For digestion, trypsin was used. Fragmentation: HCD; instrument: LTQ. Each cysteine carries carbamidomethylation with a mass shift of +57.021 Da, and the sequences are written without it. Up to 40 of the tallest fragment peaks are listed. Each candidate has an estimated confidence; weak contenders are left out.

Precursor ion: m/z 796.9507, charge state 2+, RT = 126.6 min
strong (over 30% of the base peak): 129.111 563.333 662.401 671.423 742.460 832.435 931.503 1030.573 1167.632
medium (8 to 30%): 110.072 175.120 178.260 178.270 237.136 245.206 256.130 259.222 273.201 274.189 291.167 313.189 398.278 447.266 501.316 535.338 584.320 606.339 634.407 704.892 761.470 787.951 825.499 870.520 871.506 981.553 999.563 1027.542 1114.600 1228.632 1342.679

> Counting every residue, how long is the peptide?
15 residues in total.

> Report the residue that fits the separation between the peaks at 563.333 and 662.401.
The match is valine (V): gap 99.068, residue mass 99.068.

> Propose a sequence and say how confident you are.
LAAGLHVVPEFLGNR, 99%

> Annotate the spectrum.
H immonium 110.072; y(1)+ 175.120; int(HV) 237.136; b(4)+ 313.189; a(6)+ 535.338; b(6)+ 563.333; y(10)++ 584.320; y(5)+ 606.339; a(7)+ 634.407; b(7)+ 662.401; y(13)++ 704.892; b(8)+ 761.470; prec-H2O++ 787.951; y(7)+ 832.435; y(8)+ 931.503; y(9)+ 1030.573; y(10)+ 1167.632